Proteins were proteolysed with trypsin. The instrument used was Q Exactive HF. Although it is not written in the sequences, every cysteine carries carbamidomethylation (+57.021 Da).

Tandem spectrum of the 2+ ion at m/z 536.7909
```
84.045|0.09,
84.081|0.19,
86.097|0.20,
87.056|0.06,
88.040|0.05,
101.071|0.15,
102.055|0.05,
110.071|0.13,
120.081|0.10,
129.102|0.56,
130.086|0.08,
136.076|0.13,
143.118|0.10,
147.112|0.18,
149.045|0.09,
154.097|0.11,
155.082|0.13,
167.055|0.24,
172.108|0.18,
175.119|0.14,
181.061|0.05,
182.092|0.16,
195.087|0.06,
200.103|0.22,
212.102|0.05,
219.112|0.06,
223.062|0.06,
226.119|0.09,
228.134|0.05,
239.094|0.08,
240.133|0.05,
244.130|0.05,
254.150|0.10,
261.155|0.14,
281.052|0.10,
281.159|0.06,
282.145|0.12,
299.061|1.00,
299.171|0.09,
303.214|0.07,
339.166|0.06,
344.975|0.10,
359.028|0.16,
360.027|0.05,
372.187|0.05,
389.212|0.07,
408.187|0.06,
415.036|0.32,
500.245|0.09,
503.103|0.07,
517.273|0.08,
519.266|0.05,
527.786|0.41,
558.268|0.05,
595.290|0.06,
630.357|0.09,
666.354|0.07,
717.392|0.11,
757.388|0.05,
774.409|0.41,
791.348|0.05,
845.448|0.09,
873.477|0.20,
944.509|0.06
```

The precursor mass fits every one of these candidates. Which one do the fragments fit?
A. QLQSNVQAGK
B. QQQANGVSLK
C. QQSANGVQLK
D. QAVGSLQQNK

D, which is QAVGSLQQNK. b and y ions that find a matching peak: 2 for A, 2 for B, 2 for C and 11 for D.

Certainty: 0.99
Assigned peaks: 84.045 imm(Q-NH3), 84.081 imm(K-NH3), 86.097 imm(L/I), 87.056 imm(N), 101.071 a1, 129.102 y1-H2O, 130.086 y1-NH3, 147.112 y1, 172.108 a2, 182.092 b2-H2O, 200.103 b2, 228.134 internal AVG, 244.130 y2-NH3, 261.155 y2, 281.159 b3-H2O, 282.145 b3-NH3, 299.171 b3, 339.166 b4-NH3, 372.187 y3-NH3, 389.212 y3, 500.245 y4-NH3, 517.273 y4, 527.786 p-H2O^2, 630.357 y5, 666.354 b7-H2O, 717.392 y6, 757.388 y7-NH3, 774.409 y7, 873.477 y8, 944.509 y9